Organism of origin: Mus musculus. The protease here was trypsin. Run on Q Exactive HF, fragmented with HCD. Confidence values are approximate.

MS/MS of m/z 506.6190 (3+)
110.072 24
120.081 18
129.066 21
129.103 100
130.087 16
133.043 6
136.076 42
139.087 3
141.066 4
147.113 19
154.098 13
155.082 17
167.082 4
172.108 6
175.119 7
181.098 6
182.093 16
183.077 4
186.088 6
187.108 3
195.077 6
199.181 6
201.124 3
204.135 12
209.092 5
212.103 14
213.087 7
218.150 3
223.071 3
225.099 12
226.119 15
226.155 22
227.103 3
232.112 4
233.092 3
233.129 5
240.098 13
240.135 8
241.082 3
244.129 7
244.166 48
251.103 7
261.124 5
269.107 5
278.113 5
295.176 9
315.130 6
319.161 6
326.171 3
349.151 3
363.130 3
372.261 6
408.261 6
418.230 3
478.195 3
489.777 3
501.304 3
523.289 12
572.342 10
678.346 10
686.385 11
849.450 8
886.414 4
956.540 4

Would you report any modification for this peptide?
None.

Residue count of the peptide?
The peptide is 13 residues long.

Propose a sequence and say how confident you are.
QALLDKYNAEKPK (confidence 99%)

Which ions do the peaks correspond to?
y1 (147.113); y2 (244.166); y3 (372.261); y4 (501.304); y5 (572.342); y6 (686.385); y7 (849.450); y1-H2O (129.103); y1-NH3 (130.087); y2-H2O (226.155); b2-H2O (182.093); b2-NH3 (183.077); b3-H2O (295.176); b4-H2O (408.261); b5-H2O (523.289); a2 (172.108); int. NAE (315.130); int. YNA (349.151); int. YNAE (478.195); immonium Y (136.076)

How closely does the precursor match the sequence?
The m/z should be 506.6156 in theory, so the error is +6.7 ppm.

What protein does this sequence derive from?
Catalase (Cat, P24270), residues 494 to 506.